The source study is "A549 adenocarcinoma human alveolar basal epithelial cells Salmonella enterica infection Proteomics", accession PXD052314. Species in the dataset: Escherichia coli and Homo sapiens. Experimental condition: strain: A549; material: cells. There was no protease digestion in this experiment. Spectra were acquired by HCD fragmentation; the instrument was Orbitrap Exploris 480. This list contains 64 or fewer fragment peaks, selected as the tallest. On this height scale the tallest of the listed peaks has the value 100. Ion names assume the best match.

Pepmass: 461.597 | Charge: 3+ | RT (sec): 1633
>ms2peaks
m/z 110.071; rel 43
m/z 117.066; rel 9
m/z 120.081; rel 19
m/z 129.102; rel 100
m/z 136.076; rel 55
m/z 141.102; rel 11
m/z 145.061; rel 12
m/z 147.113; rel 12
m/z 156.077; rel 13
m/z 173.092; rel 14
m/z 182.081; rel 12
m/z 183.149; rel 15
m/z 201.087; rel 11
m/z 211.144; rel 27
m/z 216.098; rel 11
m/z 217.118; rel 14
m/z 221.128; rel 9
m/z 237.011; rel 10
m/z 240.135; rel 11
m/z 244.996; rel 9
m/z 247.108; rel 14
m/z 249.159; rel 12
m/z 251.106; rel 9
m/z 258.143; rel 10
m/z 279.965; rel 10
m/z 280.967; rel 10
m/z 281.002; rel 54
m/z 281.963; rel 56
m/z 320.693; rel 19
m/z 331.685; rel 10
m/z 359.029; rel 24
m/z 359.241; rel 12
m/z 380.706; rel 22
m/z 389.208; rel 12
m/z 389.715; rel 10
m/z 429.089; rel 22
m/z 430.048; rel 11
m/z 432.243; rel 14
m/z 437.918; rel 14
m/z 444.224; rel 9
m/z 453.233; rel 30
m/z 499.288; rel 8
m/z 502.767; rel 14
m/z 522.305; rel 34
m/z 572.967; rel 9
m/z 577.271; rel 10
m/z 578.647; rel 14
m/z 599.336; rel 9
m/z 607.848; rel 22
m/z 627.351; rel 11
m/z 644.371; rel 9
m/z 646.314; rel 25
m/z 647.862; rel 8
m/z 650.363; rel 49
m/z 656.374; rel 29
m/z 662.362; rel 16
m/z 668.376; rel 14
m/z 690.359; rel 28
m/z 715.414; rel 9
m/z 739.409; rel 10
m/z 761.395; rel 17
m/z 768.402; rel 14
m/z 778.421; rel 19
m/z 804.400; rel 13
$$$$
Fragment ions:
* 147.113 = y1
* 644.371 = y5
* 715.414 = y6
* 607.848 = y10^2+
* 656.374 = y11^2+
* 437.918 = y11^3+
* 668.376 = b6
* 739.409 = b7
* 129.102 = y1-H2O
* 258.143 = y2-NH3
* 499.288 = y4-NH3
* 627.351 = y5-NH3
* 599.336 = y10-NH3^2+
* 647.862 = y11-NH3^2+
* 650.363 = b6-H2O
* 141.102 = a2
Sequence: APTRELAQQIQK
Conf.: 90%
Alternatives: none
Modified residues: none; Chemical formula: C59H103N19O19; Matched intensity: 27%; Backbone bonds with an ion: 5 of 11; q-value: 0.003; Order not fixed by the main ion series: T3-L6, Q8-Q11